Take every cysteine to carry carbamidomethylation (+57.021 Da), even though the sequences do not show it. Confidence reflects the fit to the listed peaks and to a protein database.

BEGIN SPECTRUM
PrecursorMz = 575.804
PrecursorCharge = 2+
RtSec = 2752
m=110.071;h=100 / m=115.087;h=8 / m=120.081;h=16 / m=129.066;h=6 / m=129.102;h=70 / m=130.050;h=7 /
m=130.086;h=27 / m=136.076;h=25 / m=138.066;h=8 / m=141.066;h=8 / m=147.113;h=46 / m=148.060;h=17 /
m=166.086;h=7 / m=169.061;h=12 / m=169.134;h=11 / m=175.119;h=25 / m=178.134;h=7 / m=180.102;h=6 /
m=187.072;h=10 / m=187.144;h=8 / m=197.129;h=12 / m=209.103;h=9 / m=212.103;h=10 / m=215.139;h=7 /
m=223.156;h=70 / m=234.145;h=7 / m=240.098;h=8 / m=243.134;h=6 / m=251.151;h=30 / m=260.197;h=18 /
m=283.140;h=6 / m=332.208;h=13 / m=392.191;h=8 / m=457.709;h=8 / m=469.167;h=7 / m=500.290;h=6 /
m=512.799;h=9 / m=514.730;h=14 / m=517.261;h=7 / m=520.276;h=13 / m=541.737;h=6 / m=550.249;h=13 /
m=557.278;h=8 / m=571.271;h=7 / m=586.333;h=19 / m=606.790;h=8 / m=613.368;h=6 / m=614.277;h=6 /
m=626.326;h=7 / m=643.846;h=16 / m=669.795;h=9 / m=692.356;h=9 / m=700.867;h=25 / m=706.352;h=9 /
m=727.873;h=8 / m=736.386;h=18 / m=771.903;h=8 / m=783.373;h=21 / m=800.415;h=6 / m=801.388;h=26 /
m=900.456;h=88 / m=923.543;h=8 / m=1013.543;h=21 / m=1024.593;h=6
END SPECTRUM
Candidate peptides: {"HIVGYVGSYR": "90%"}
Modifications: none; Theoretical neutral mass: 1149.5931 Da; Bonds covered: 4 of 9; Neutral mass: 1149.593 Da; Order taken from the database: G4-Y9
Peak assignments:
- immonium H, 110.07
- immonium Y, 136.08
- y_1+, 175.12
- a_2+, 223.16
- b_2+, 251.15
- b_3-H2O+, 332.21
- y_7-H2O++, 392.19
- y_7-H2O+, 783.37
- y_7+, 801.39
- y_8+, 900.46
- y_9+, 1013.54

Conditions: The peptides result from digestion with trypsin. For these measurements the instrument was Orbitrap Exploris 480 and fragmentation was done by HCD.